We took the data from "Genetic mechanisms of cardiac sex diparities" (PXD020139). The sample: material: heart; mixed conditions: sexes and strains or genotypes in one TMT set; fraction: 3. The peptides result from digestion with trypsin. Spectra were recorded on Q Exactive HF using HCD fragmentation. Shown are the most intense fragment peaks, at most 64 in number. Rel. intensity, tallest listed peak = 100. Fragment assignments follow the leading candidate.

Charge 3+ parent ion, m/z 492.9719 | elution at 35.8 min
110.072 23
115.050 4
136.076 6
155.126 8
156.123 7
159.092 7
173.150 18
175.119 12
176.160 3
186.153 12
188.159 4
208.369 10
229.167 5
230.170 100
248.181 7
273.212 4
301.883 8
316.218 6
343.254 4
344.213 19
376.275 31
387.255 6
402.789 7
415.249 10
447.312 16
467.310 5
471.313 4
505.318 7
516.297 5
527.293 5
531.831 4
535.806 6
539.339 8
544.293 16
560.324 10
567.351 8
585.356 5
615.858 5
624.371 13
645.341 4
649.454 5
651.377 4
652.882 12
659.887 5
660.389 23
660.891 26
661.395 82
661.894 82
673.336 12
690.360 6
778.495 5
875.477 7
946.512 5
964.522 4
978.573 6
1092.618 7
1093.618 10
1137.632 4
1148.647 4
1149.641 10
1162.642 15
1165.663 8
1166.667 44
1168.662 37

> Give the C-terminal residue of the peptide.
Lysine (K).

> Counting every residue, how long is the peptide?
Length: 7 residues.

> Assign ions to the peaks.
[(376.275, "y1"), (447.312, "y2"), (402.789, "y3++"), (467.310, "y4++"), (531.831, "y5++"), (567.351, "y6++"), (344.213, "b1"), (415.249, "b2"), (544.293, "b3"), (673.336, "b4"), (316.218, "a1"), (387.255, "a2"), (516.297, "a3"), (645.341, "a4"), (230.170, "intact tag")]

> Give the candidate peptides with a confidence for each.
(tmt)-NAEEK(tmt)AK(tmt)
Certainty: 99%

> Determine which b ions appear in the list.
b1, b2, b3 and b4.

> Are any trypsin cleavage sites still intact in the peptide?
Cleavage was missed after K5, for a total of 1.

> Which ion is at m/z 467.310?
The peak at m/z 467.310 comes from y4++, that is, the last 4 residues (EKAK), charge 2+.

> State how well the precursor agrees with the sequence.
The calculated m/z comes out at 492.9712, for an error of +1.5 ppm.